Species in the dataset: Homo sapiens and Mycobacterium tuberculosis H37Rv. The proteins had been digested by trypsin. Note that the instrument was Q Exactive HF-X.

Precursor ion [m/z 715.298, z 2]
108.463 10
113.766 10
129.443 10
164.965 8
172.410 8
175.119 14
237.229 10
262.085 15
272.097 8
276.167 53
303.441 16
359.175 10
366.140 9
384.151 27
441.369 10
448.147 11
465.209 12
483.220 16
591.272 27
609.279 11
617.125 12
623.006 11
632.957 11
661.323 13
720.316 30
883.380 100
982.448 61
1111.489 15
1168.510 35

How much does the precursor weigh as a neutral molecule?
1428.581 Da, obtained as 2 × (m/z − 1.00728).

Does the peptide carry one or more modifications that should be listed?
Yes. Mods: oxidation on M3.

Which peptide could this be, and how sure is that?
GGM(+15.99)GEVYEAEDTR
Probability correct: 0.99

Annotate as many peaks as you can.
  175.119 y1
  262.085 b3
  276.167 y2
  384.151 b5-CH4SO
  448.147 b5
  483.220 b6-CH4SO
  591.272 y5
  720.316 y6
  883.380 y7
  982.448 y8
  1111.489 y9
  1168.510 y10

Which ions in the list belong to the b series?
b3 and b5.

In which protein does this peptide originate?
Serine/threonine-protein kinase PknD (pknD, P9WI79, Mycobacterium tuberculosis), residues 24 to 36.